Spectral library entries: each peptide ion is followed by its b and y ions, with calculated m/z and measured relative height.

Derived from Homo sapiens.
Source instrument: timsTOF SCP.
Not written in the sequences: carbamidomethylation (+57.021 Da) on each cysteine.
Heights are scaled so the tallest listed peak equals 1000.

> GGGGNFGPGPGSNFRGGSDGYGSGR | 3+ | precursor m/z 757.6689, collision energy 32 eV
{343.136, 503} b5
{490.204, 528} b6
{539.257, 570} y5
{547.226, 632} b7
{596.279, 595} y6
{608.279, 528} y12^2
{644.279, 282} b8
{665.300, 711} y13^2
{680.313, 515} b15^2
{701.300, 896} b9
{737.327, 466} y15^2
{785.853, 896} y16^2
{814.364, 301} y17^2
{855.359, 405} y9
{862.890, 620} y18^2
{891.401, 1000} y19^2
{912.381, 276} y10
{964.935, 448} y20^2
{1021.957, 816} y21^2

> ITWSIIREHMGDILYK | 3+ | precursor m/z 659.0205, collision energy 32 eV
{423.260, 560} y3
{687.864, 1000} y11^2
{839.433, 239} y7
{880.961, 664} y14^2
{931.485, 694} y15^2
{999.562, 433} b8
{1665.878, 67} b14

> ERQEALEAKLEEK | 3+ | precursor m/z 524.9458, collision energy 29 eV
{276.155, 355} y2
{307.648, 360} b5^2
{359.211, 953} y6^2
{364.190, 368} b6^2
{405.198, 194} y3
{414.210, 233} b3
{423.732, 337} y7^2
{428.712, 363} b7^2
{464.230, 176} b8^2
{480.274, 236} y8^2
{518.282, 370} y4
{543.252, 407} b4
{580.314, 344} y10^2
{584.820, 329} b10^2
{614.289, 1000} b5
{644.343, 458} y11^2
{646.377, 373} y5
{649.341, 241} b11^2
{713.862, 360} b12^2
{717.414, 150} y6
{722.394, 231} y12^2
{727.373, 534} b6
{846.457, 326} y7
{856.416, 223} b7
{927.453, 246} b8
{959.541, 135} y8
{1055.548, 187} b9

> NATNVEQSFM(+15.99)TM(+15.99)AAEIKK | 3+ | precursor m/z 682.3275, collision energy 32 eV
{275.208, 384} y2
{287.135, 487} b3
{388.292, 811} y3
{401.178, 324} b4
{500.246, 389} b5
{517.334, 265} y4
{588.372, 470} y5
{629.289, 687} b6
{644.817, 470} y11^2
{659.409, 476} y6
{708.847, 378} y12^2
{773.368, 470} y13^2
{806.444, 481} y7
{822.902, 1000} y14^2
{844.380, 384} b8
{879.924, 335} y15^2
{907.492, 232} y8
{930.448, 481} y16^2
{1054.527, 351} y9
{1138.483, 281} b10
{1288.628, 254} y11

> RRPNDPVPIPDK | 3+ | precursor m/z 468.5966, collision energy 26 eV
{262.140, 332} y2
{320.170, 633} b5^2
{359.193, 382} y3
{368.696, 537} b6^2
{418.230, 494} b7^2
{466.757, 479} b8^2
{472.277, 170} y4
{523.299, 1000} b9^2
{524.305, 448} b4
{569.329, 108} y5
{571.825, 436} b10^2
{629.339, 398} b11^2
{639.332, 120} b5
{668.398, 174} y6
{765.451, 212} y7
{835.453, 262} b7
{932.506, 351} b8

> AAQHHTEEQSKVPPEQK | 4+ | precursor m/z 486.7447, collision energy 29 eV
{275.171, 568} y2
{299.663, 540} y5^2
{349.198, 928} y6^2
{388.178, 727} b7^2
{404.214, 1000} y3
{408.199, 482} b4
{452.699, 798} b8^2
{501.267, 906} y4
{516.728, 792} b9^2
{545.258, 468} b5
{560.244, 806} b10^2
{598.320, 482} y5
{624.292, 130} b11^2
{646.306, 439} b6
{697.388, 532} y6
{768.886, 964} y13^2
{904.391, 554} b8
{1032.449, 626} b9
{1119.481, 65} b10

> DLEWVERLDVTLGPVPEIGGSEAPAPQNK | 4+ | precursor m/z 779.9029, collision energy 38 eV
{229.118, 506} b2
{327.682, 717} y6^2
{358.161, 434} b3
{389.214, 704} y3
{486.267, 520} y4
{544.240, 283} b4
{557.304, 283} y5
{643.309, 546} b5
{649.323, 625} y13^2
{654.357, 1000} y6
{678.843, 599} b11^2
{697.849, 658} y14^2
{725.394, 533} y7
{735.385, 415} b12^2
{747.383, 619} y15^2
{824.420, 730} y17^2
{854.437, 270} y8
{975.004, 697} b17^2
{998.490, 316} y10
{1055.512, 447} y11
{1156.563, 401} b9
{1356.679, 434} b11

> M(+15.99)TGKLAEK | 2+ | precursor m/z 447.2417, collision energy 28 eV
{276.155, 465} y2
{347.193, 1000} y3
{434.207, 339} b4
{460.277, 478} y4
{547.291, 317} b5
{618.328, 326} b6
{747.371, 426} b7